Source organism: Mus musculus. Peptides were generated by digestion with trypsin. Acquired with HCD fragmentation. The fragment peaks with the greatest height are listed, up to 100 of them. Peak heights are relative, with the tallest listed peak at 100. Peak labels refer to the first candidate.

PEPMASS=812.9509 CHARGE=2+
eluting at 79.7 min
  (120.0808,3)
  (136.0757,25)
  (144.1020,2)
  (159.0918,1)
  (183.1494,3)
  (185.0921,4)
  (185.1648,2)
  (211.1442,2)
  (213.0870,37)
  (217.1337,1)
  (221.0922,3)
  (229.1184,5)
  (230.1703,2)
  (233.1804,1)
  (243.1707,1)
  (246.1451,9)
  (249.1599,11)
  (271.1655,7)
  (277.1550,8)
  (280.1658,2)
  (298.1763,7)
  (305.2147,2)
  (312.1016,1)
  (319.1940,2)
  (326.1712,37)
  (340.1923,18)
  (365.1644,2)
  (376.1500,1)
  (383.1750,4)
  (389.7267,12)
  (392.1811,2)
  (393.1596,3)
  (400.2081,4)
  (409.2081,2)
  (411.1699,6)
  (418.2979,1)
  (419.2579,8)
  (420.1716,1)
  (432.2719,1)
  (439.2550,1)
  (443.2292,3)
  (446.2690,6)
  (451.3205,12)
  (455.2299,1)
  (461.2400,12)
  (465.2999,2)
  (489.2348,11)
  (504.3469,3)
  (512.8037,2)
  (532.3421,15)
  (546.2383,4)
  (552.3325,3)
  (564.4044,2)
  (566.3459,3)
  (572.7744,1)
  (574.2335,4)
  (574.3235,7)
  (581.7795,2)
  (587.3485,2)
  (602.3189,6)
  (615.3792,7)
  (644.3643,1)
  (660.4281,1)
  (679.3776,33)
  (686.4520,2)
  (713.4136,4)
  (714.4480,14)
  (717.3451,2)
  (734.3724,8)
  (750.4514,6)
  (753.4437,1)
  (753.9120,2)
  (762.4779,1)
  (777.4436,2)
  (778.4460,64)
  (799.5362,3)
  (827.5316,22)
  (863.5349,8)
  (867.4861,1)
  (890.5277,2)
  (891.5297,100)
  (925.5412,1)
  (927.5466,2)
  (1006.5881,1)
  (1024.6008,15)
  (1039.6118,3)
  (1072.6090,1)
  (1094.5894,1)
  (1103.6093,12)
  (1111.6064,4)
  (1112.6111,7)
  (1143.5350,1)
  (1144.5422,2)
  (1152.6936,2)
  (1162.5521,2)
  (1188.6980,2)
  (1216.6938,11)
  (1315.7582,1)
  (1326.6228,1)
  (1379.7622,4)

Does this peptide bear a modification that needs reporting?
Yes, as follows: a TMTpro tag on the N-terminus and oxidation on M3.

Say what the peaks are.
891.5297: b5
778.4460: b4
326.1712: internal IPD
213.0870: internal PD
679.3776: b3
136.0757: immonium Y
827.5316: b5-CH4SO
532.3421: b2
714.4480: b4-CH4SO
1103.6093: b7
489.2348: internal PDLY
1216.6938: b8
249.1599: internal LY-CO
246.1451: y2
277.1550: internal LY
419.2579: b1
863.5349: a5
734.3724: y6
615.3792: b3-CH4SO
750.4514: a4
602.3189: internal PDLYL
229.1184: y2-NH3
185.0921: internal PD-CO
1379.7622: b9
1039.6118: b7-CH4SO
183.1494: internal IP-CO
504.3469: a2
1152.6936: b8-CH4SO
305.2147: intact tag
211.1442: internal IP
392.1811: y3-NH3
409.2081: y3
717.3451: y6-NH3
1188.6980: a8
439.2550: internal IPDL
1315.7582: b9-CH4SO

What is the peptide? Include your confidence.
[+304.2071]-NIM[+15.9949]VIPDLYLN (99%)

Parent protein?
Glutamate dehydrogenase 1, mitochondrial (Glud1, P26443), residues 421 to 431.